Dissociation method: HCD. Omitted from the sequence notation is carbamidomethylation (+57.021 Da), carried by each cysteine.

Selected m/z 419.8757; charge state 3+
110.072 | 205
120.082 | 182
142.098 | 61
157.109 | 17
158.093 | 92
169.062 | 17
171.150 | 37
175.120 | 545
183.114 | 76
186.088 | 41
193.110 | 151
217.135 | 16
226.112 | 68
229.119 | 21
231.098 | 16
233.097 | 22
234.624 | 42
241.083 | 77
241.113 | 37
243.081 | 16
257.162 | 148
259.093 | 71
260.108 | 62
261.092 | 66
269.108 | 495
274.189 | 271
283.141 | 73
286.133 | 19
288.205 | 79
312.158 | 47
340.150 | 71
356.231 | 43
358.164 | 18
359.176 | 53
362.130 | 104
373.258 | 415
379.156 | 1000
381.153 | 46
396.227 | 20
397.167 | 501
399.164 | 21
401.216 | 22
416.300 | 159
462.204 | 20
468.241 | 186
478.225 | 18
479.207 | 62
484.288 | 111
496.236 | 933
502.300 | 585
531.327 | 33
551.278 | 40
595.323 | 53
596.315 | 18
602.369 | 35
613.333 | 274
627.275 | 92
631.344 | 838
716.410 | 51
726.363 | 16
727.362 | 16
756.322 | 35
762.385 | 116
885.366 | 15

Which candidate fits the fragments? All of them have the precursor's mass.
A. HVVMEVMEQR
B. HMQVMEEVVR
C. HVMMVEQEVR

Option: B; peptide: HMQVMEEVVR. Matched b and y ions stand at 2 for A, 12 for B and 2 for C.

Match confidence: 0.99
Peak identities: 110.072 = imm H, 157.109 = y1-H2O, 158.093 = y1-NH3, 175.120 = y1, 229.119 = internal-EV, 231.098 = internal-EE-CO, 233.097 = internal-ME-CO, 241.083 = internal-EE-H2O, 241.113 = a2, 243.081 = internal-ME-H2O, 257.162 = y2-NH3, 259.093 = internal-EE, 260.108 = internal-MQ, 261.092 = internal-ME, 269.108 = b2, 274.189 = y2, 340.150 = internal-EEV-H2O, 356.231 = y3-NH3, 358.164 = internal-EEV, 359.176 = internal-MQV, 373.258 = y3, 379.156 = b3-H2O, 397.167 = b3, 468.241 = a4, 478.225 = b4-H2O, 479.207 = b4-NH3, 484.288 = y4-H2O, 496.236 = b4, 502.300 = y4, 613.333 = y5-H2O, 627.275 = b5, 631.344 = y5, 756.322 = b6, 762.385 = y6, 885.366 = b7